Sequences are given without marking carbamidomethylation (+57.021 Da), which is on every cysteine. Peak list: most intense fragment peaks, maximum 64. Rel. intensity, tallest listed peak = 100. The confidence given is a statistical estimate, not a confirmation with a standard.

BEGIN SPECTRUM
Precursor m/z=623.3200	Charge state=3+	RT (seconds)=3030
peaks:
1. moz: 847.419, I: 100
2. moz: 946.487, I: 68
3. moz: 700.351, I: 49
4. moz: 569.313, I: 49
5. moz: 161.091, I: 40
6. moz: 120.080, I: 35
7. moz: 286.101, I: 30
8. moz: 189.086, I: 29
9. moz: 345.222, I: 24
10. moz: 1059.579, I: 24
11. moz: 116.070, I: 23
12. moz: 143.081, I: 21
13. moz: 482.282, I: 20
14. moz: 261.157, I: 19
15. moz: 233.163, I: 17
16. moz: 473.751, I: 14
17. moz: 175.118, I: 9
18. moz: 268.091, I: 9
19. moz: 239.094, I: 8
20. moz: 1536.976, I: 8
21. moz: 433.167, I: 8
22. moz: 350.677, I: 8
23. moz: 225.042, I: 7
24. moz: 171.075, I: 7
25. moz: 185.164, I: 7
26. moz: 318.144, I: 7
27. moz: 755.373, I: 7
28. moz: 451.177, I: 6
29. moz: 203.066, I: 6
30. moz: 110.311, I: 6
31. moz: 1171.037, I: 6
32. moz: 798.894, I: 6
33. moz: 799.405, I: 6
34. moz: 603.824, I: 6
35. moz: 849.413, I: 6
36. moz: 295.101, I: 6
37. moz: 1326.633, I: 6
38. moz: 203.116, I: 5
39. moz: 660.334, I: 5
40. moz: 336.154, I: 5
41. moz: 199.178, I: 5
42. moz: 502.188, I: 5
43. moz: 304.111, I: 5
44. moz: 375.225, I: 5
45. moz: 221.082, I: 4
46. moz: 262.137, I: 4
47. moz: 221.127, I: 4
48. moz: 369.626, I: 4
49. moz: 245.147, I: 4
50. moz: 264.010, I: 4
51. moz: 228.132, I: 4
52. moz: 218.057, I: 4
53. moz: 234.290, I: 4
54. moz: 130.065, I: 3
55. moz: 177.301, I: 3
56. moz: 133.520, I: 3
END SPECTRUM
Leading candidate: [+42.0106]-KTSDSTFLVFMSHGIR (prob. 90%)
Modified residues: acetylation on the N-terminus | Chemical formula: C83H130N22O25S | Monoisotopic mass: 1866.9298 Da | Explained intensity: 76% | Bonds covered: 12 of 15 | Protein match: Caspase-1 (CASP1, P29466) | Position in protein: 225-240
Identified fragments:
mz,ion
120.080,immonium F
161.091,TS-CO internal
171.075,TS-H2O internal
175.118,y(1)
189.086,TS internal
203.066,SD internal
233.163,FL-CO internal
261.157,FL internal
286.101,TSD-H2O internal
304.111,TSD internal
318.144,STF-H2O internal
336.154,STF internal
345.222,y(3)
350.677,y(6)²⁺
451.177,DSTF internal
473.751,y(8)²⁺
482.282,y(4)
569.313,y(5)
603.824,y(10)²⁺
700.351,y(6)
755.373,y(13)²⁺
798.894,y(14)²⁺
847.419,y(7)
849.413,y(15)²⁺
946.487,y(8)
1059.579,y(9)

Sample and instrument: Taxon: Homo sapiens. Ions fragmented via HCD.